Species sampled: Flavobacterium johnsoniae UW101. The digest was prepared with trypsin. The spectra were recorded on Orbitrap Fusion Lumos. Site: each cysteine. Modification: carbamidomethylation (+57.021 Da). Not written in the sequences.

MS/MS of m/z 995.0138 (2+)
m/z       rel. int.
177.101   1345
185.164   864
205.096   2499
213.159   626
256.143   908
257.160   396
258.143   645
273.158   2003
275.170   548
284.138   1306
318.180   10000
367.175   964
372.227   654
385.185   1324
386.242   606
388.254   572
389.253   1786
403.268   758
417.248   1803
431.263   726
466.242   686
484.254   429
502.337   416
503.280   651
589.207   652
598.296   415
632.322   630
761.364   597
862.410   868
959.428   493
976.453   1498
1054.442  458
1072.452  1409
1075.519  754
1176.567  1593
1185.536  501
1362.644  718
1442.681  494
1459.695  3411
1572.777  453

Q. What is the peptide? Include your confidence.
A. GFLVLPWTVNTEEDIQK
How sure: 0.99

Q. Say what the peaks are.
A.
  177.101 a2+
  185.164 LV-CO internal
  205.096 b2+
  213.159 LV internal
  256.143 PW-CO internal
  257.160 y2-H2O+
  258.143 y2-NH3+
  275.170 y2+
  284.138 PW internal
  318.180 b3+
  367.175 PWT-H2O internal
  385.185 PWT internal
  388.254 y3+
  389.253 a4+
  417.248 b4+
  484.254 PWTV internal
  503.280 y4+
  598.296 PWTVN internal
  632.322 y5+
  761.364 y6+
  862.410 y7+
  959.428 y8-NH3+
  976.453 y8+
  1075.519 y9+
  1176.567 y10+
  1362.644 y11+
  1442.681 y12-NH3+
  1459.695 y12+
  1572.777 y13+

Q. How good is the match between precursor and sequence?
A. Theoretical m/z 995.0200; mass error -6.3 ppm.

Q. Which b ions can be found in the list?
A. b2, b3 and b4.

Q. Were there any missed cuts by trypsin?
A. The peptide contains none.